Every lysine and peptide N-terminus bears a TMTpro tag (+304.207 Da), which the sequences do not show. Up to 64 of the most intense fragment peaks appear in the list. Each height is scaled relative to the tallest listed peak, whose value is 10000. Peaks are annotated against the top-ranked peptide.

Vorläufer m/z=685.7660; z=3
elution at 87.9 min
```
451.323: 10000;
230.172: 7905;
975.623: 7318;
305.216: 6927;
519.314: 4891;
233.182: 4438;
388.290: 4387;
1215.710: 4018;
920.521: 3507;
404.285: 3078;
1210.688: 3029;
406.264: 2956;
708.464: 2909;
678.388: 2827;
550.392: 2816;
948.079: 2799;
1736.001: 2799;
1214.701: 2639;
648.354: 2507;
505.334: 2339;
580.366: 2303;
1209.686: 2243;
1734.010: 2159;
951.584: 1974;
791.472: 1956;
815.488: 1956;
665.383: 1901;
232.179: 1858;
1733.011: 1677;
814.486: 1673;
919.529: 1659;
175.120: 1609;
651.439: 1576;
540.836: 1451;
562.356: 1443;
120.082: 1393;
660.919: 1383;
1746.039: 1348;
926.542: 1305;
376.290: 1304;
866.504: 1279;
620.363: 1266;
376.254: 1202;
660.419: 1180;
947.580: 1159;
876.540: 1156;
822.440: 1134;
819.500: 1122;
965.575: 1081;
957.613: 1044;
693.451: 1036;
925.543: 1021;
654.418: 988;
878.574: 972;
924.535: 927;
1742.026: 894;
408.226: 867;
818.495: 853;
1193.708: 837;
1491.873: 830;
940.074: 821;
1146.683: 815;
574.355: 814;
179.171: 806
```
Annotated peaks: 451.323 = y1 +K; 550.392 = y2 +V; 651.439 = y3 +T; 708.464 = y4 +G; 878.574 = y6 +GL; 975.623 = y7 +P; 404.285 = b1 +V; 519.314 = b2 +D; 648.354 = b3 +E; 540.836 = b4++ +K; 957.613 = y7-H2O; 376.290 = a1; 620.363 = a3; 305.216 = whole tag
Leading candidate: VDEKPGLGTVK [almost certain, 99%]
Modifications: only the fixed ones | Mass error: +9.9 ppm | Share of listed intensity explained: 34%

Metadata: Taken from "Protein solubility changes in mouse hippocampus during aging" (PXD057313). The sample analysed here came from Mus musculus. Recorded for this sample: run type: fraction series; material: hippocampus; fraction: 6. Enzyme: trypsin. Spectra were recorded on Orbitrap Exploris 480 using HCD fragmentation.